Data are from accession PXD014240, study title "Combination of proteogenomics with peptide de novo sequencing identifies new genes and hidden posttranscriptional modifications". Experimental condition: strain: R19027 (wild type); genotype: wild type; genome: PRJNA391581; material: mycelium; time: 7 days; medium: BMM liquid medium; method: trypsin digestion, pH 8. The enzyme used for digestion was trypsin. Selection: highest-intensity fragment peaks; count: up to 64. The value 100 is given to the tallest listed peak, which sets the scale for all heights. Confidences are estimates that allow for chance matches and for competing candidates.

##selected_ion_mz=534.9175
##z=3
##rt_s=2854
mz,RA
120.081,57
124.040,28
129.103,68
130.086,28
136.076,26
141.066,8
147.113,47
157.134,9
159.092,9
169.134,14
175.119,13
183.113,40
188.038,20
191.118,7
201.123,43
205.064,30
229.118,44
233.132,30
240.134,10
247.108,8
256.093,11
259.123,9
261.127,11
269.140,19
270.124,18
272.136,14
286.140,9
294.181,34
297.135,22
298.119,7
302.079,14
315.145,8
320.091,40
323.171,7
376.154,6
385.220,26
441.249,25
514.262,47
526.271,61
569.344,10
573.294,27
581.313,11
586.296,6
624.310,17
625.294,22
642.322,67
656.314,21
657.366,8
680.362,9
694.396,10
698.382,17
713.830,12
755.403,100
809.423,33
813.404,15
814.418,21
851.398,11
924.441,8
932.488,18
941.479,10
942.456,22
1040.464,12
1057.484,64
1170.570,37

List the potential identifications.
#1 LDGM[+15.9949]LDEDEKFFK (0.99)

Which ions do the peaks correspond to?
129.103 → y1-H2O
1057.484 → y8
120.081 → imm(F)
147.113 → y1
229.118 → b2
201.123 → a2
320.091 → DGM[+15.9949] internal
1170.570 → y9
294.181 → y2
130.086 → y1-NH3
441.249 → y3
942.456 → y7
698.382 → y5
1040.464 → y8-NH3
569.344 → y4
286.140 → b3
924.441 → y7-H2O
376.154 → M[+15.9949]LD internal

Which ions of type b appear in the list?
b2 and b3.

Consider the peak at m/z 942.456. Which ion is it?
The identity of the m/z 942.456 peak is y7: the last 7 residues (EDEKFFK), charge 1+.

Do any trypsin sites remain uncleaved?
1, located after K10.